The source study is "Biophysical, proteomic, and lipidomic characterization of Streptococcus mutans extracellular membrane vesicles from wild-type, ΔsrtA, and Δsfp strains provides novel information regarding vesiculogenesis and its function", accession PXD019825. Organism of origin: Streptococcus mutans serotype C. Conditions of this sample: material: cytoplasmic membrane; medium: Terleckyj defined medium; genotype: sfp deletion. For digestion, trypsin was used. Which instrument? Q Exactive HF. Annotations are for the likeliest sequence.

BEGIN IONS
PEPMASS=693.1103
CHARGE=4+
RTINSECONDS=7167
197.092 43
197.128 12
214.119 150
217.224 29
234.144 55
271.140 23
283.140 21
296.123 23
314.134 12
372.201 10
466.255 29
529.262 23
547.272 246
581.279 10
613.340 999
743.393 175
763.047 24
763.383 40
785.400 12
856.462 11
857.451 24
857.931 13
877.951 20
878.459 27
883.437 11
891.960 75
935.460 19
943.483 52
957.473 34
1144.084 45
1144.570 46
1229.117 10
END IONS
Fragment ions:
y2+ 234.144
y5+ 547.272
y7+ 743.393
y7++ 372.201
y21++ 1144.084
y23++ 1229.117
b2+ 214.119
y5-H2O+ 529.262
b2-NH3+ 197.092
internal NVG 271.140
internal PAN 283.140
internal PSE-H2O 296.123
internal PSE 314.134
Candidate: VNVGLPANLLQIEPTQGMIPVPSESK with a calcium ion in place of two protons (+37.947 Da); the site is not settled
Reliability: 40%
Close rivals: none close